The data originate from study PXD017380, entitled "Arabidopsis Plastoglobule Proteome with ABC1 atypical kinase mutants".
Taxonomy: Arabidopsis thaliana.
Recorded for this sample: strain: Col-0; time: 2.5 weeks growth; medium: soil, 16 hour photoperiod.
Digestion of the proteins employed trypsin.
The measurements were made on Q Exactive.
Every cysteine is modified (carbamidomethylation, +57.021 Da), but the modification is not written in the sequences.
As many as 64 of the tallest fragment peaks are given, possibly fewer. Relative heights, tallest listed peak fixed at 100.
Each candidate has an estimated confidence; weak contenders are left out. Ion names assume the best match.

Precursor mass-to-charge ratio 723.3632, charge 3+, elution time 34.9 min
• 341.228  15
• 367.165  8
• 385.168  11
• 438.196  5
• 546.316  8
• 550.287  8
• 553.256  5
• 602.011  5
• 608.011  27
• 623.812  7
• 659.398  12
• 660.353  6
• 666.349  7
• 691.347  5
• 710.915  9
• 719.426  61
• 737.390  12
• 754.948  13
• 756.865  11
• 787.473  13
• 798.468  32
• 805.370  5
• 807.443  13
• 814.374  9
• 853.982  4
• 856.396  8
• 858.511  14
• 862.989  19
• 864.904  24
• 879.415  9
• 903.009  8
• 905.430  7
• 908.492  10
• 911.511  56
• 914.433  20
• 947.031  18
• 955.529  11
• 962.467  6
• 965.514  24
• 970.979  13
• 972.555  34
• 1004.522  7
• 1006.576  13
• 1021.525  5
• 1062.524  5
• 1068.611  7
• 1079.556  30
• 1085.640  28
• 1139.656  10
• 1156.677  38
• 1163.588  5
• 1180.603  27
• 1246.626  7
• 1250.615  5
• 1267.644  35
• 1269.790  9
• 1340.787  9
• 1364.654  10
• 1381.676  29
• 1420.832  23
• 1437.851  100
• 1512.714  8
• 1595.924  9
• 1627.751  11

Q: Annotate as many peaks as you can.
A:
807.443 y6+
908.492 y7+
965.514 y8+
1079.556 y9+
1180.603 y10+
1267.644 y11+
1381.676 y12+
691.347 y12++
1512.714 y13+
756.865 y13++
1627.751 y14+
814.374 y14++
864.904 y15++
914.433 y16++
970.979 y17++
1062.524 y9-NH3+
1163.588 y10-NH3+
1250.615 y11-NH3+
1364.654 y12-NH3+
805.370 y14-H2O++
856.396 y15-NH3++
905.430 y16-H2O++
962.467 y17-NH3++

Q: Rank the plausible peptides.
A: NLLVTDMNSTNGTFIEDKR
Match confidence: 99%

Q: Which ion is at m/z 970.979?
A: The ion at m/z 970.979 is y17++, corresponding to the last 17 residues (LVTDMNSTNGTFIEDKR), charge 2+.

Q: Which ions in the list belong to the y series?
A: y6, y7, y8, y9, y10, y11, y12, y13, y14, y15, y16 and y17.

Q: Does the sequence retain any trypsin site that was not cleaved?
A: Missed cleavage count: 1; located after K18.